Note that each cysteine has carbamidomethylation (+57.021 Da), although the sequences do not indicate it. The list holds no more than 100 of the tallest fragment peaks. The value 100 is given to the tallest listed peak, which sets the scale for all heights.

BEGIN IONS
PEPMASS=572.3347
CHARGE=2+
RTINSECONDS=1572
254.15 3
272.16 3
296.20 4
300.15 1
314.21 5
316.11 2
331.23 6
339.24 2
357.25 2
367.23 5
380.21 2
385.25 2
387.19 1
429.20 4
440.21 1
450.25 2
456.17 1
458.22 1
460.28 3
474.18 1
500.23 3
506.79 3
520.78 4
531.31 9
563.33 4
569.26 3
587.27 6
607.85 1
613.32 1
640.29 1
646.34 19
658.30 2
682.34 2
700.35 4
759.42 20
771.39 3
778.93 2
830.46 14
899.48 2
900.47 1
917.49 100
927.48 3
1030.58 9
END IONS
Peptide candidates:
* LLSAIDAELAK, probability 0.99
Modified residues: none; Formula: C51H90N12O17; Monoisotopic mass: 1142.6547 Da; Precursor mass error: +0.1 ppm; Share of listed intensity explained: 85%; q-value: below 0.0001; Taxon: Myxococcus xanthus; Precursor neutral mass: 1142.655 Da
Explained peaks:
- 254.15: internal LSA-H2O
- 272.16: internal LSA
- 296.20: b3-H2O
- 300.15: internal AID
- 314.21: b3
- 316.11: internal DAE
- 331.23: y3
- 367.23: b4-H2O
- 380.21: y7++
- 385.25: b4
- 387.19: internal SAID
- 429.20: internal IDAE
- 450.25: y9-H2O++
- 460.28: y4
- 506.79: y10-H2O++
- 531.31: y5
- 563.33: p-H2O++
- 646.34: y6
- 759.42: y7
- 830.46: y8
- 899.48: y9-H2O
- 900.47: y9-NH3
- 917.49: y9
- 1030.58: y10

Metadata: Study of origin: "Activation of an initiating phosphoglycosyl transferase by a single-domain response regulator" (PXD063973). The sample comes from Myxococcus xanthus DK 1622. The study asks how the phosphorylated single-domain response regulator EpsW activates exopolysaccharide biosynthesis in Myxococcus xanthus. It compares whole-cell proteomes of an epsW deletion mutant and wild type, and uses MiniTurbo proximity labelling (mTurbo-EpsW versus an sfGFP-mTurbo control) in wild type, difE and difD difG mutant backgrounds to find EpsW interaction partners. Conditions of this sample: strain: DK1622 background; material: cells. Proteins were digested with trypsin. Instrument and fragmentation method: Orbitrap Exploris 480, HCD.